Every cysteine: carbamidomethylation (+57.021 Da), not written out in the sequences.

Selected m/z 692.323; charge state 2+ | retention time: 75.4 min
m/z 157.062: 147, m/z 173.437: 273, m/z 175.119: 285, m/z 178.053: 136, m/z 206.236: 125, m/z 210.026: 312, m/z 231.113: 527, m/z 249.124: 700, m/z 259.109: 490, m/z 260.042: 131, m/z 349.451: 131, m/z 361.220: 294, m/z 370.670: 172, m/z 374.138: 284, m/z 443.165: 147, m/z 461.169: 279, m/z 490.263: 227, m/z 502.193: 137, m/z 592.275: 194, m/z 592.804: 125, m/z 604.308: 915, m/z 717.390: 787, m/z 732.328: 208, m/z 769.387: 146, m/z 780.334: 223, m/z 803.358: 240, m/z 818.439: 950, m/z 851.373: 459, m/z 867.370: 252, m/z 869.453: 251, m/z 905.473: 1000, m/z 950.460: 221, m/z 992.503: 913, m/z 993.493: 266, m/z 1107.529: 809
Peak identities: 175.119 = y(1) +R; 361.220 = y(3) +SV; 490.263 = y(4) +E; 604.308 = y(5) +N; 717.390 = y(6) +L; 818.439 = y(7) +T; 905.473 = y(8) +S; 992.503 = y(9) +S; 1107.529 = y(10) +D; 259.109 = b(2)-H2O; 374.138 = b(3)-H2O; 461.169 = b(4)-H2O; 249.124 = a(2)
Call: EFDSSTLNESVR
Confidence: 99%
Not ruled out: none close
Elemental formula: C57H90N16O24
Calculated monoisotopic mass: 1382.6314 Da
Matched intensity: 62%
Cleavages seen: 9 of 11
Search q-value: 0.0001
Source protein: Protein YIPF6 (YIPF6, Q96EC8)
Protein positions: 48-59
Measured neutral mass: 1382.631 Da
Residues the ladder does not order: E1-F2, S10-V11

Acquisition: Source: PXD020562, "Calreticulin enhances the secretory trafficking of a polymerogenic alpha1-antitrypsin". Origin (species): Homo sapiens. Proteins were cut into peptides with trypsin. Fragmentation was done with HCD.